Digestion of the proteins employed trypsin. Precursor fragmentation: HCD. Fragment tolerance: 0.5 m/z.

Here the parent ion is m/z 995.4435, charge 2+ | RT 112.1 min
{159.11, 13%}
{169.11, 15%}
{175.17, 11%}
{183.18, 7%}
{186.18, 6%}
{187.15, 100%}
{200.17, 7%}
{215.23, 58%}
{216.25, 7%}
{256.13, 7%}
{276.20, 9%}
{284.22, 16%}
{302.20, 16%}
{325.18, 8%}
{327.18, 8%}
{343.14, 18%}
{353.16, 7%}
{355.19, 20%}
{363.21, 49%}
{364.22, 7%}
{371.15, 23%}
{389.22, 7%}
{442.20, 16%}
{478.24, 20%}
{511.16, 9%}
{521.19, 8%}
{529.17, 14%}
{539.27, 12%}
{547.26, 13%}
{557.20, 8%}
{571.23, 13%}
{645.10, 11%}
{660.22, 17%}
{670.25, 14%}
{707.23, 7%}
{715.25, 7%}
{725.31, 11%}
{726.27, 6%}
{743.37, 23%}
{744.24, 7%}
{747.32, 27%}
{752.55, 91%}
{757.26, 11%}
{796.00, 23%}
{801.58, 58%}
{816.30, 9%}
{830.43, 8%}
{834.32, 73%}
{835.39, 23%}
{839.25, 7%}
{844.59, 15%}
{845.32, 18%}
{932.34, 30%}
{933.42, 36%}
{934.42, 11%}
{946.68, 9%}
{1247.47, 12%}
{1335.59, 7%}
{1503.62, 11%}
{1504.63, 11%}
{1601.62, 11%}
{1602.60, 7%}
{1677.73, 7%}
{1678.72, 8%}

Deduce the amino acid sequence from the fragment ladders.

With m/z 995.4435 and charge 2+, the precursor has a neutral mass of 1988.872 Da.

y ions: C-terminus first, starting mass water plus a proton (19.018):
y1 175.17: +156.15 = R
y2 276.20: +101.03 = T
y3 363.21: +87.01 = S
y4 478.24: +115.03 = D
y 645.10: +166.86 = residues not identified by this step
y 845.32: +200.22 = a gap that fits A + E, or L/I + S, or T + V (order open)
y 932.34: +87.02 = S
y 1247.47: +315.13 = a gap that fits E + W (order open)
y 1504.63: +257.16 = a gap that fits A + W, or C(+57.02) + P, or E + K/Q, or R + T (order open)
y 1601.62: +96.99 = P
Intact peptide (MH+) less the final y ion: 388.26 = residues not identified by this step

b fragments, read from the N-terminus, starting with one proton (1.007):
b2 215.23: +214.22 = a gap that fits D + V, or L/I + T (order open)
b3 302.20: +86.97 = S
b4 389.22: +87.02 = S
b6 557.20: +167.98 = a gap that fits A + P (order open)
b7 743.37: +186.17 = W
b8 830.43: +87.06 = S

From b 557.20, y 1504.63 and the neutral mass: 70.94 = A
From b 830.43, y 932.34 and the neutral mass: 228.12 = a gap that fits D + L/I, or E + V, or M + P, or N + N (order open)

Partial sequence: [214.22 Da]SSPAWS[228.12 Da]S[200.22 Da][166.86 Da]DSTR.

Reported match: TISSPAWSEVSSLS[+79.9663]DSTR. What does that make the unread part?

TI accounts for the 214.22 gap (calc. 214.132).
EV accounts for the 228.12 gap (calc. 228.111).
SL accounts for the 200.22 gap (calc. 200.116).
S[+79.9663] accounts for the 166.86 gap (calc. 166.998).
Calculated mass 1988.873 Da; observed 1988.872 Da.

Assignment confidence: high
Peak identities: 175.17 = y(1) | 276.20 = y(2) | 363.21 = y(3) | 478.24 = y(4) | 645.10 = y(5) | 845.32 = y(7) | 932.34 = y(8) | 1247.47 = y(11) | 1504.63 = y(13) | 1601.62 = y(14) | 801.58 = y(14)^2+ | 215.23 = b(2) | 302.20 = b(3) | 389.22 = b(4) | 557.20 = b(6) | 743.37 = b(7) | 830.43 = b(8) | 547.26 = y(5)-98 | 660.22 = y(6)-98 | 747.32 = y(7)-98 | 834.32 = y(8)-98 | 933.42 = y(9)-98 | 1335.59 = y(12)-98 | 1503.62 = y(14)-98 | 752.55 = y(14)-98^2+ | 796.00 = y(15)-98^2+ | 1677.73 = y(16)-98 | 839.25 = y(16)-98^2+ | 284.22 = b(3)-18 | 371.15 = b(4)-18 | 539.27 = b(6)-18 | 725.31 = b(7)-18 | 187.15 = a(2) | 715.25 = a(7) | 946.68 = precursor-98^2+ | 159.11 = immonium W | 364.22 = y(3) 13C | 726.27 = b(7)-18 13C | 744.24 = b(7) 13C | 835.39 = y(8)-98 13C | 934.42 = y(9)-98 13C | 1602.60 = y(14) 13C | 1678.72 = y(16)-98 13C